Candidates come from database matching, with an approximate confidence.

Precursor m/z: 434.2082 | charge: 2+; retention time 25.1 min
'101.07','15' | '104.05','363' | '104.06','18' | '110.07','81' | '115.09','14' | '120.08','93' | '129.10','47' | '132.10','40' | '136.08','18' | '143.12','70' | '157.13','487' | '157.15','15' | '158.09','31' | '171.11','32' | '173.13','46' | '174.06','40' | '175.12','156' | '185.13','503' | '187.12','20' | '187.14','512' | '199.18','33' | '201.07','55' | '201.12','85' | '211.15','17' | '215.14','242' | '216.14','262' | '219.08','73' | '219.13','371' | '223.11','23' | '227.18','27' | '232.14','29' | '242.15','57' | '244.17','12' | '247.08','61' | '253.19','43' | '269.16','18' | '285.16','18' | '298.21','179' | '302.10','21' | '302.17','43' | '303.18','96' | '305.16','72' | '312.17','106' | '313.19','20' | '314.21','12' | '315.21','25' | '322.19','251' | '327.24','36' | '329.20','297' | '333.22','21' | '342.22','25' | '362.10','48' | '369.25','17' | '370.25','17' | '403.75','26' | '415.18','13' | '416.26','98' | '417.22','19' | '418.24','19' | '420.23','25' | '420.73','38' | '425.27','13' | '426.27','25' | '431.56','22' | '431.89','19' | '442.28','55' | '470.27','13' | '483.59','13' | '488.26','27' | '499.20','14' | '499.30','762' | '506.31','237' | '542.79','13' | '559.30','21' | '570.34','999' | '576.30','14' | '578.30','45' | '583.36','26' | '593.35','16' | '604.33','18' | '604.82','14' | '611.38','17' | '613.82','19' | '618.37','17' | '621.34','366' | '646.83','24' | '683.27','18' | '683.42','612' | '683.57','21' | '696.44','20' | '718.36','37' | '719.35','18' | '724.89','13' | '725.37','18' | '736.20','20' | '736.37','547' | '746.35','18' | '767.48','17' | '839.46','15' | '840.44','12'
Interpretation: MDDALFR, very high, 99%
Mods: none | Calculated monoisotopic mass: 866.3956 Da | Cleavages seen: 5 of 6 | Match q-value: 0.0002 | Order taken from the database: A4-L5
Annotated peaks:
| m/z | ion |
|---|---|
| 104.05 | imm. M |
| 120.08 | imm. F |
| 158.09 | y1-NH3 |
| 175.12 | y1 |
| 219.08 | a2 |
| 247.08 | b2 |
| 305.16 | y2-NH3 |
| 322.19 | y2 |
| 362.10 | b3 |
| 415.18 | internal DDAL |
| 506.31 | y4 |
| 621.34 | y5 |
| 718.36 | y6-H2O |
| 736.37 | y6 |
Probably co-isolated: ALLAGIPGR [z=2] - b2 185.13, y2 232.14, b3 298.21, y3 329.20, b4 369.25, b5 426.27, y4 442.28, y5 499.30, y6 570.34, y7 683.42

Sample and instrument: Species in the dataset: Nitratidesulfovibrio vulgaris str. Hildenborough and Methanococcus maripaludis S2. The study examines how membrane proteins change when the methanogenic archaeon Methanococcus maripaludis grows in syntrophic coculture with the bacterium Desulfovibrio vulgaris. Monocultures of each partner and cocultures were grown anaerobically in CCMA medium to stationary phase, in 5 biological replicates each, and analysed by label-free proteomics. Recorded for this sample: material: whole cells; medium: CCMA medium, anaerobic, 37 °C; time: stationary phase. Digestion: trypsin. Data were collected with HCD fragmentation on Orbitrap Exploris 480.